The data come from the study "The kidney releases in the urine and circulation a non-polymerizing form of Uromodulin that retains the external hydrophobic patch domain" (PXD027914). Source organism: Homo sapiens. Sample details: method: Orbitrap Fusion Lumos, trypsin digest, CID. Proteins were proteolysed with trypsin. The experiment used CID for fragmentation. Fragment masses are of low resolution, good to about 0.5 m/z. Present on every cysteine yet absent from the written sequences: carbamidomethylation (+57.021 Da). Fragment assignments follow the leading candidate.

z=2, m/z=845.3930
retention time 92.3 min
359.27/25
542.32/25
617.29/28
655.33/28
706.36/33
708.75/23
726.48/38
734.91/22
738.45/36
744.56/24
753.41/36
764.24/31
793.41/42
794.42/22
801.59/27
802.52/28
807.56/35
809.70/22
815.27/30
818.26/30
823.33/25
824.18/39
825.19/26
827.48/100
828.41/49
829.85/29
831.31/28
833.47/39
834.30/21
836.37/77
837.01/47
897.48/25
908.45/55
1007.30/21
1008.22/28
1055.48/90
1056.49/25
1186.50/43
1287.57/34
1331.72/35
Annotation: y6 (706.36); y7 +S (793.41); y8 +N[+0.9840] (908.45); y9 +F (1055.48); y10 +M (1186.50); y11 +T (1287.57); y13^2 +FA (753.41); b8 (897.48); y13-18^2 (744.56); b6-18 (617.29); precursor-18^2 (836.37); y7 iso1 (794.42); y9 iso1 (1056.49)
Assignment: LAFATMFN[+0.9840]SSEQSQK (prob. 98%)
Modified residues: deamidation on N8 | Theoretical neutral mass: 1688.7716 Da | Mass error: -0.1 ppm | Share of listed intensity explained: 38% | Bond coverage: 7 of 14 | Measured neutral mass: 1688.771 Da